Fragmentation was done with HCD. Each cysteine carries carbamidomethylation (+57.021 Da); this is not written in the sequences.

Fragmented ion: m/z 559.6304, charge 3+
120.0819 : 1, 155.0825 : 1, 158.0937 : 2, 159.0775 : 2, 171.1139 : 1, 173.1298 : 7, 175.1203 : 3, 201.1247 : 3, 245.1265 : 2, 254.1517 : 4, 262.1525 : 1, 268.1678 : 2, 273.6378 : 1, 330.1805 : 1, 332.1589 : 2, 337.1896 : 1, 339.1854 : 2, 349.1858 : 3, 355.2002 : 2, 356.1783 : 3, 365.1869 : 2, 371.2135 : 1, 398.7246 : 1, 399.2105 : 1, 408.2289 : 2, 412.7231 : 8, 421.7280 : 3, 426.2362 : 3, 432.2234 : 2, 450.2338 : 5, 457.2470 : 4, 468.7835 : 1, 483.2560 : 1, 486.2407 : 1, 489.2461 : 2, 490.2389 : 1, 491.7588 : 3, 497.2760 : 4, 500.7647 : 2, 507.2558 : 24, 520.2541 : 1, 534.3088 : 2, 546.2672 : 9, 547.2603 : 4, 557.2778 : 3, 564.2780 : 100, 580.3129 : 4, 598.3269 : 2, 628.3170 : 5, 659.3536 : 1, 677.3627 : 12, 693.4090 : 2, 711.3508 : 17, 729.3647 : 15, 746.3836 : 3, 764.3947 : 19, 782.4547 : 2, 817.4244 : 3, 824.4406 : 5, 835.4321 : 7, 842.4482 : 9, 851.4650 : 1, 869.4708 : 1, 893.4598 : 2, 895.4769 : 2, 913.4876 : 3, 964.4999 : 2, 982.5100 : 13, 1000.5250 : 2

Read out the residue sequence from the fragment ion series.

The 3+ precursor at m/z 559.6304 corresponds to a neutral mass of 1675.869 Da.

y ladder, read from the C-terminal end, beginning with water plus a proton (19.018):
y1 175.1203: +156.1025 = R
y2 262.1525: +87.0322 = S
y3 349.1858: +87.0333 = S
y4 450.2338: +101.0480 = T
y5 507.2558: +57.0220 = G
y6 564.2780: +57.0222 = G
y7 677.3627: +113.0847 = L/I
y8 764.3947: +87.0320 = S
y9 835.4321: +71.0374 = A
Gap from the last y ion to MH+: 841.44 = unidentified residues

Take a proton (1.007) as the start and read the b series from the N-terminus:
b 399.2105: +398.2032 = unidentified residues
b 486.2407: +87.0302 = S
b 557.2778: +71.0371 = A
b 628.3170: +71.0392 = A
b 729.3647: +101.0477 = T
b 842.4482: +113.0835 = L/I
b 913.4876: +71.0394 = A
b 1000.5250: +87.0374 = S

So far the sequence reads [398.2032 Da]SAATLASLGGTSSR, with masses in place of the unread parts. Each L may be isoleucine.

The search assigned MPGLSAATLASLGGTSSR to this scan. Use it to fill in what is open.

398.2032: MPGL, 398.199 by calculation
Calculated mass 1675.856 Da; observed 1675.869 Da.

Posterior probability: 98%
Peak assignments: 155.0825 [internal PG], 158.0937 [y1-NH3], 159.0775 [internal SA], 171.1139 [internal GL], 173.1298 [internal LS-CO], 175.1203 [y1], 201.1247 [internal LS], 245.1265 [y2-NH3], 262.1525 [y2], 268.1678 [internal PGL], 273.6378 [y6-H2O^2], 330.1805 [y7-H2O^2], 332.1589 [y3-NH3], 339.1854 [y7^2], 349.1858 [y3], 355.2002 [internal PGLS], 371.2135 [a4], 399.2105 [b4], 426.2362 [internal PGLSA], 432.2234 [y4-H2O], 450.2338 [y4], 486.2407 [b5], 489.2461 [y5-H2O], 497.2760 [internal PGLSAA], 507.2558 [y5], 546.2672 [y6-H2O], 557.2778 [b6], 564.2780 [y6], 628.3170 [b7], 659.3536 [y7-H2O], 677.3627 [y7], 711.3508 [b8-H2O], 729.3647 [b8], 746.3836 [y8-H2O], 764.3947 [y8], 817.4244 [y9-H2O], 824.4406 [b9-H2O], 835.4321 [y9], 842.4482 [b9], 895.4769 [b10-H2O], 913.4876 [b10], 982.5100 [b11-H2O], 1000.5250 [b11]